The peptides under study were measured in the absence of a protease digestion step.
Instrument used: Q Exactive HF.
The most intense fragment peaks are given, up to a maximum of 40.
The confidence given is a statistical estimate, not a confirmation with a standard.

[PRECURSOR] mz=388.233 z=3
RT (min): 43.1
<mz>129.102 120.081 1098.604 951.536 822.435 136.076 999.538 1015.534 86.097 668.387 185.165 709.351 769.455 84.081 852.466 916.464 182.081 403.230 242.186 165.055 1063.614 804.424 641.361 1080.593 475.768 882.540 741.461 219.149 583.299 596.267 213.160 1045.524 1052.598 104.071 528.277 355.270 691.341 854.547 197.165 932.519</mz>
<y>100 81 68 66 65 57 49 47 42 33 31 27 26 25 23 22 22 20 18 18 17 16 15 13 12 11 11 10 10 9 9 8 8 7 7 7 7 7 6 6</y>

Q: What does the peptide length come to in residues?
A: Peptide length = 9 residues.

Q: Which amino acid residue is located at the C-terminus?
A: Tyrosine, i.e. Y.

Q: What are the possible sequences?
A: VLKIIREEY (99%)

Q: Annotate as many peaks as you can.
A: 84.08 = immonium K-NH3, 86.10 = immonium L/I, 136.08 = immonium Y, 182.08 = y1, 185.17 = a2, 213.16 = b2, 355.27 = internal-LKI, 475.77 = y7++, 528.28 = internal-IREE, 596.27 = y4, 691.34 = y5-H2O, 709.35 = y5, 804.42 = y6-H2O, 822.44 = y6, 932.52 = y7-H2O, 1063.61 = y8

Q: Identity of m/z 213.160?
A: m/z 213.160 is identified as b2, representing the first 2 residues (VL), charge 1+.

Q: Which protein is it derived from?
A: Translation initiation factor eIF2B subunit beta (EIF2B2, P49770, Homo sapiens), residues 85 to 93.